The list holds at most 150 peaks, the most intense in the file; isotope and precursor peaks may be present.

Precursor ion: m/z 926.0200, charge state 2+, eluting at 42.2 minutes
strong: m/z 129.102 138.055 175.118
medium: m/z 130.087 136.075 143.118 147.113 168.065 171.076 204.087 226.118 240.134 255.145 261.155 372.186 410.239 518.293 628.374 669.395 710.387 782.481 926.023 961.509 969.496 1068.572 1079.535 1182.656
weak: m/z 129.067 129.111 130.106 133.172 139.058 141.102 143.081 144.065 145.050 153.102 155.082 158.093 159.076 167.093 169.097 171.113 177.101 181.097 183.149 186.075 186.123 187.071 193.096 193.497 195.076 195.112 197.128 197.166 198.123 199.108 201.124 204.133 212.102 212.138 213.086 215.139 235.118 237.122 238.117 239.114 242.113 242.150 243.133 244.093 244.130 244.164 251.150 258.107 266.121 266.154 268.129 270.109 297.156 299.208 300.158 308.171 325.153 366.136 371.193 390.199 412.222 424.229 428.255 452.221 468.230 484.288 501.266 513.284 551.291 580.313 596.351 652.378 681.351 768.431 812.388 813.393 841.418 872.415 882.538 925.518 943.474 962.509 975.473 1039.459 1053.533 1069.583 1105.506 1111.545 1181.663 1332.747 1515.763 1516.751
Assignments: 147.113 = y1 +K; 261.155 = y2 +N; 390.199 = y3 +E; 518.293 = y4 +K; 768.431 = y6 +HL; 969.496 = y9 +GGS; 1068.572 = y10 +V; 1181.663 = y11 +L; 186.123 = b2 +KG; 299.208 = b3 +L; 428.255 = b4 +E; 669.395 = b6 +QL; 782.481 = b7 +L; 1332.747 = b13; 129.102 = y1-H2O; 130.087 = y1-NH3; 244.130 = y2-NH3; 372.186 = y3-H2O; 501.266 = y4-NH3; 169.097 = b2-NH3; 410.239 = b4-H2O; 652.378 = b6-NH3; 300.158 = internal GLE; 371.193 = internal LEQ; 130.106 = y1-H2O isotope; 1069.583 = y10 isotope; 1182.656 = y11 isotope
Hits:
1. KGLEQLLVGGSHLKENK as its M+1 isotope, probability 90%
Modifications: none | Monoisotopic mass: 1849.0421 Da | Matched intensity: 35% | Protein's organism: Homo sapiens | Measured neutral mass: 1850.025 Da (M+1 peak)

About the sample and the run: The sample under study is from Homo sapiens. Sample conditions: material: lymph node metastasis tissue; clinical group: metastatic melanoma; extract: tryptic peptides, SCX fractionated; method: nano-LC C18, Q Exactive top10 DDA; fraction: SCX fraction 500 mM KCl. Protease: trypsin. Spectra were acquired by HCD fragmentation.